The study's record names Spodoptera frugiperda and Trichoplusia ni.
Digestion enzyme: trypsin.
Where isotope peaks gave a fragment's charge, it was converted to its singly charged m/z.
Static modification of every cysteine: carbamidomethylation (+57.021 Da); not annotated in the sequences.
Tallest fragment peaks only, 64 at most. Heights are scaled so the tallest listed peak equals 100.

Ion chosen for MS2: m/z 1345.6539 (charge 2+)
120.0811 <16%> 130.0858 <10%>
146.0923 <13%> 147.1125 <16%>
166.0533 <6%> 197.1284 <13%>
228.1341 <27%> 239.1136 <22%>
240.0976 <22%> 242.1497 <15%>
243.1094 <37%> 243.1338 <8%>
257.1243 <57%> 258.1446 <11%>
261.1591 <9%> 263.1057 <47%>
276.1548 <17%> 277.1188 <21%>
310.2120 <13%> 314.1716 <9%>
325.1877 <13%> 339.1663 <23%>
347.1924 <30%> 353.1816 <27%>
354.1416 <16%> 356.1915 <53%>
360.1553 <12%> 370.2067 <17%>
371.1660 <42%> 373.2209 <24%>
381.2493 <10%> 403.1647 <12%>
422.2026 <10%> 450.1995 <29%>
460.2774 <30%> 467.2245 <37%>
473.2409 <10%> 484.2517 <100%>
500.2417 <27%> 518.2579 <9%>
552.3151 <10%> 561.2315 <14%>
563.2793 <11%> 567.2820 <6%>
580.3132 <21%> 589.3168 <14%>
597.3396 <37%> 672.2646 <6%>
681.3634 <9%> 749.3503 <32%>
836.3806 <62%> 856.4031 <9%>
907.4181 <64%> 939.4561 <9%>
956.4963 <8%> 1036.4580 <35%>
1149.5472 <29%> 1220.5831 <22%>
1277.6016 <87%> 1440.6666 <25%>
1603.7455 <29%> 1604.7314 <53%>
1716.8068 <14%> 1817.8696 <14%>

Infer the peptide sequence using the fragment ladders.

Converting the precursor at m/z 1345.6539 (2+) to neutral mass gives 2689.293 Da.

y series, reading in from the C-terminus, initial value water plus a proton (19.018):
y1 147.1125: +128.0947 = K
y2 276.1548: +129.0423 = E
y3 347.1924: +71.0376 = A
y4 460.2774: +113.0850 = L/I
y5 589.3168: +129.0394 = E
y6 749.3503: +160.0335 = C(+57.02)
y7 836.3806: +87.0303 = S
y8 907.4181: +71.0375 = A
y9 1036.4580: +129.0399 = E
y10 1149.5472: +113.0892 = L/I
y11 1220.5831: +71.0359 = A
y12 1277.6016: +57.0185 = G
y13 1440.6666: +163.0650 = Y
y14 1603.7455: +163.0789 = Y
y16 1817.8696: +214.1241 = a gap that could be L/I + T
Delta mass, final y ion to intact peptide (MH+): 872.43 = a gap (residues unknown)

b series (read from the N-terminus; start 1.007, a proton):
b2 228.1341: +227.1268 = a gap that could be A + R, or L/I + N, or Q + V
b3 356.1915: +128.0574 = Q
b4 484.2517: +128.0602 = Q
b5 597.3396: +113.0879 = L/I

Across the two ladders, b 597.3396 to the complement of y 1817.8696: 276.10 = a gap that could be E + F

That gives <227.1268>QQL<276.10><214.1241>YYGALEASCELAEK; these steps do not settle the rest. Read L as L or I.

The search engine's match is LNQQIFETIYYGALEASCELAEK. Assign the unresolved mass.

LN accounts for the 227.1268 gap (calc. 227.127).
FE accounts for the 276.10 gap (calc. 276.111).
TI accounts for the 214.1241 gap (calc. 214.132).
Its calculated mass is 2689.295 Da, and the precursor gives 2689.293.

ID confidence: 99%
Peak assignments: b4 at 484.2517, y12 at 1277.6016, y8 at 907.4181, y7 at 836.3806, internal-QQ at 257.1243, b3 at 356.1915, internal-NQQ at 371.1660, b5 at 597.3396, internal-NQ at 243.1094, b4-NH3 at 467.2245, y9 at 1036.4580, y6 at 749.3503, y4 at 460.2774, y3 at 347.1924, y14 at 1603.7455, y10 at 1149.5472, b2 at 228.1341, y13 at 1440.6666, b3-NH3 at 339.1663, y11 at 1220.5831, b5-NH3 at 580.3132, internal-FE at 277.1188, internal-QQI at 370.2067, y2 at 276.1548, y1 at 147.1125, imm(F) at 120.0811, internal-QI at 242.1497, y5 at 589.3168, y16 at 1817.8696, y15 at 1716.8068, internal-CEL at 403.1647, y2-H2O at 258.1446, y1-NH3 at 130.0858, internal-IF at 261.1591, internal-ALE at 314.1716, internal-QIFE at 518.2579, internal-LE at 243.1338